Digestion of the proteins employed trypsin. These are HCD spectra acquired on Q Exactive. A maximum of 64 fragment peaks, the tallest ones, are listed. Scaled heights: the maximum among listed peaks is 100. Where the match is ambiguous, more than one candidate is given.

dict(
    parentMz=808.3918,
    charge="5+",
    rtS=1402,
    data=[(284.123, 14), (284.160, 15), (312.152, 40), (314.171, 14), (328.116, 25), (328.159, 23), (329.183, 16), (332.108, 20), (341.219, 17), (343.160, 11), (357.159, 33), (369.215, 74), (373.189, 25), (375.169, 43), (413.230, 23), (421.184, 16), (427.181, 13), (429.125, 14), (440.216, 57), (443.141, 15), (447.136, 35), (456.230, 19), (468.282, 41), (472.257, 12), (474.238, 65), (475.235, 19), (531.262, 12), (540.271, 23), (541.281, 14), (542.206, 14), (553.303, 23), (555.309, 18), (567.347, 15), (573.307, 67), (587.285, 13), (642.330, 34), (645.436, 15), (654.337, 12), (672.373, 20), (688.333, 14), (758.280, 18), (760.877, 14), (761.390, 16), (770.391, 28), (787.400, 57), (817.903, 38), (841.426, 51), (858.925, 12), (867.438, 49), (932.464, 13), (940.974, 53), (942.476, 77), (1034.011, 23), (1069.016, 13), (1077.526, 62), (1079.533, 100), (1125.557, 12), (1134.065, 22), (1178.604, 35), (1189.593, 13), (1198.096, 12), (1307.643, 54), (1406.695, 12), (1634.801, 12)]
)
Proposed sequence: VTC[+71.0371]VVVDVSEDDPDVQISWFVNNVEVHTAQTQTHR
Posterior probability: 70%
Also possible: another sequence or form, 30%
Fragment assignments: 314.171 = int VVD, 328.116 = int DDP, 328.159 = int VNN, 329.183 = int QIS, 332.108 = int SED, 341.219 = int VQI, 343.160 = int DVQ, 357.159 = b_3-H2O, 373.189 = int C[+71.0371]VV, 375.169 = b_3, 413.230 = y_3, 421.184 = int SWF, 427.181 = int DPDV, 440.216 = int PDVQ, 443.141 = int DDPD, 447.136 = int SEDD, 456.230 = b_4-H2O, 472.257 = int C[+71.0371]VVV, 474.238 = b_4, 531.262 = y_9-H2O^2, 540.271 = y_9^2, 541.281 = y_4, 573.307 = b_5, 642.330 = y_5, 672.373 = b_6, 760.877 = y_13^2, 770.391 = y_6, 787.400 = b_7, 817.903 = y_14^2, 841.426 = y_7, 858.925 = y_15-NH3^2, 867.438 = y_15^2, 932.464 = y_16-NH3^2, 940.974 = y_16^2, 942.476 = y_8, 1034.011 = y_17^2, 1069.016 = y_18-NH3^2, 1077.526 = y_18^2, 1079.533 = y_9, 1125.557 = y_19-NH3^2, 1134.065 = y_19^2, 1178.604 = y_10, 1189.593 = y_20-NH3^2, 1198.096 = y_20^2, 1307.643 = y_11, 1634.801 = y_14